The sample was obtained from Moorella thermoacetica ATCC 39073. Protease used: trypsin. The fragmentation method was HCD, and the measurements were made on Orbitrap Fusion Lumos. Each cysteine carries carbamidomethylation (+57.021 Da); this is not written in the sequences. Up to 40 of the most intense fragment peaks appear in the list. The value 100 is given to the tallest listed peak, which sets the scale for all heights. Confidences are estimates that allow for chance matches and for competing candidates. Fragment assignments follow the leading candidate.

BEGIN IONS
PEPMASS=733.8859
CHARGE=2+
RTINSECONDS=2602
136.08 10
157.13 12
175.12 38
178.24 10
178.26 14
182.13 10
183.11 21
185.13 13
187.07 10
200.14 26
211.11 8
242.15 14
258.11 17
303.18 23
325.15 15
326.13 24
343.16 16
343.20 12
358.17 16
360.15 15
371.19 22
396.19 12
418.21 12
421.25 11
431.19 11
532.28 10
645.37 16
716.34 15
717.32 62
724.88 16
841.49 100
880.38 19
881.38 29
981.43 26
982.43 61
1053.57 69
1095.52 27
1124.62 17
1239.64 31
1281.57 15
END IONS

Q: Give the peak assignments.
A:
175.12,y1
187.07,internal DA
200.14,a2
211.11,b2-NH3
325.15,b3-H2O
326.13,b3-NH3
343.16,b3
358.17,internal SQAA
396.19,b4-H2O
421.25,y8^2
532.28,y5
645.37,y6
724.88,precursor-H2O^2
841.49,y8
1053.57,y10
1124.62,y11
1239.64,y12

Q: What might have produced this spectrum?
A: {"QVDAPDPVLSQAAR": "very high, 99%"}
Likely interfering peptide: LAGEITYPSDDAGR [z=2] - b2 185.13, b3 242.15, y3 303.18, b4 371.19, y4 418.21, y7 717.32, y8 880.38, y9 981.43